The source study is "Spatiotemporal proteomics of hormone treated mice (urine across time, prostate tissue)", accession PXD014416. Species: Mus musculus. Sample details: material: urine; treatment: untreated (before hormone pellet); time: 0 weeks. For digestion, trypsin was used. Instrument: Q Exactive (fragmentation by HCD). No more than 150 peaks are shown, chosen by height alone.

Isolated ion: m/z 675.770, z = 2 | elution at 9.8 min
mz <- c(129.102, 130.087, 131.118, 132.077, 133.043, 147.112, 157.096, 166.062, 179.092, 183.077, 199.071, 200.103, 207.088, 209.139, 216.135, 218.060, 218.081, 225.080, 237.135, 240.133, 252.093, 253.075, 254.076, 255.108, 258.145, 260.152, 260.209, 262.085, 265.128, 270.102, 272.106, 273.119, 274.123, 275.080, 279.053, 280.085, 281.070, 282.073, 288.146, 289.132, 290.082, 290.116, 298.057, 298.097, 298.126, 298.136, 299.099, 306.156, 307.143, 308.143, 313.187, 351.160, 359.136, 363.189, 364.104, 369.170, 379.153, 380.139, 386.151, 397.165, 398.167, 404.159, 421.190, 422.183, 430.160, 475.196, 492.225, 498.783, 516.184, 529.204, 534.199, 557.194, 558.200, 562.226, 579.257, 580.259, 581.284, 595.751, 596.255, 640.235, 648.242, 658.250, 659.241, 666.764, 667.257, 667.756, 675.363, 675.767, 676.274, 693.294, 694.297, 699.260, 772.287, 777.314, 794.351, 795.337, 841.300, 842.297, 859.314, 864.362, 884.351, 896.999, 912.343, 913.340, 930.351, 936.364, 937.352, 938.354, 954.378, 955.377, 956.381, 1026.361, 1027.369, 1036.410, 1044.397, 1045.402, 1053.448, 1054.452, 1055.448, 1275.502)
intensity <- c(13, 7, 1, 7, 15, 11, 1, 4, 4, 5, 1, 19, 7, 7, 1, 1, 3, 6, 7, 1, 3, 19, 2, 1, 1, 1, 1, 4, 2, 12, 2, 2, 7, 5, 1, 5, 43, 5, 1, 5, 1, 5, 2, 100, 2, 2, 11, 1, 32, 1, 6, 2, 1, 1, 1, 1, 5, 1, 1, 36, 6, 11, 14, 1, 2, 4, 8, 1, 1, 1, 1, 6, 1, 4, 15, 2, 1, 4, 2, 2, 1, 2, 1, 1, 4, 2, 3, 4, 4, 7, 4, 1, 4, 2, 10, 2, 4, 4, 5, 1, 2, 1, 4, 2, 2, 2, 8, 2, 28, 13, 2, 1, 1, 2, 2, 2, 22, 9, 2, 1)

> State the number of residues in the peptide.
It has 11 residues.

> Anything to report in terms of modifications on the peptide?
Yes, it carries carbamidomethylation on C1, carbamidomethylation on C4 and carbamidomethylation on C10.

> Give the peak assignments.
147.11 y1 +K
307.14 y2 +C[Carbamidomethyl]
421.19 y3 +N
492.23 y4 +A
579.26 y5 +S
693.29 y6 +N
794.35 y7 +T
954.38 y8 +C[Carbamidomethyl]
1053.45 y9 +V
595.75 y10++ +H
298.10 b2 +C[Carbamidomethyl]H
397.17 b3 +V
557.19 b4 +C[Carbamidomethyl]
658.25 b5 +T
772.29 b6 +N
859.31 b7 +S
430.16 b7++
930.35 b8 +A
1044.40 b9 +N
129.10 y1-H2O
130.09 y1-NH3
289.13 y2-H2O
290.12 y2-NH3
404.16 y3-NH3
475.20 y4-NH3
562.23 y5-NH3
777.31 y7-NH3
936.36 y8-H2O
937.35 y8-NH3
1036.41 y9-NH3
280.09 b2-H2O
379.15 b3-H2O
640.24 b5-H2O
841.30 b7-H2O
912.34 b8-H2O
1027.37 b9-NH3
133.04 a1
270.10 a2
369.17 a3
529.20 a4
666.76 precursor-H2O++
667.26 precursor-NH3++
675.77 precursor++
209.14 HV-CO internal
237.14 HV internal
255.11 NSA-H2O internal
262.09 C[Carbamidomethyl]T internal
273.12 NSA internal
275.08 NC[Carbamidomethyl] internal
299.10 b2 isotope
308.14 y2 isotope
398.17 b3 isotope
558.20 b4 isotope
580.26 y5 isotope
596.26 y10++ isotope
667.76 precursor-NH3++ isotope
676.27 precursor++ isotope
694.30 y6 isotope
842.30 b7-H2O isotope
913.34 b8-H2O isotope
938.35 y8-NH3 isotope
955.38 y8 isotope
956.38 y8 2nd isotope
1045.40 b9 isotope
1054.45 y9 isotope
1055.45 y9 2nd isotope

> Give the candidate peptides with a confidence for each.
C[Carbamidomethyl]HVC[Carbamidomethyl]TNSANC[Carbamidomethyl]K
Estimated confidence: 0.99
Also possible: nothing close

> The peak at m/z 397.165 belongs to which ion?
Peak at m/z 397.165, assigned b3: the first 3 residues (CHV), charge 1+.